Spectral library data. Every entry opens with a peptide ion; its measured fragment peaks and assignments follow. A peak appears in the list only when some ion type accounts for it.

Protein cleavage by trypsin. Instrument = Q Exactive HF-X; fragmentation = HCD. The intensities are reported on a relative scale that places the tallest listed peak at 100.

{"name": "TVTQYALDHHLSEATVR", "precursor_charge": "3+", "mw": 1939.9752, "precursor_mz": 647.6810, "peakList": [[101.073, 10, "immonium Q"], [102.057, 10, "immonium E"], [110.073, 9, "immonium H"], [136.078, 8, "immonium Y"], [173.131, 100, "a2"], [175.122, 24, "y1"], [201.126, 35, "b2"], [456.755, 7, "y8^2+"], [525.286, 17, "y9^2+"], [639.344, 11, "y11^2+"], [662.357, 14, "y6"], [674.862, 19, "y12^2+"], [747.386, 7, "y13-18^2+"], [756.395, 36, "y13^2+"], [775.445, 13, "y7"], [811.912, 10, "y14-17^2+"], [820.423, 7, "y14^2+"], [861.940, 7, "y15-18^2+"], [870.949, 50, "y15^2+"], [912.504, 12, "y8"], [1049.558, 9, "y9"]]}
Assignment confidence: 90%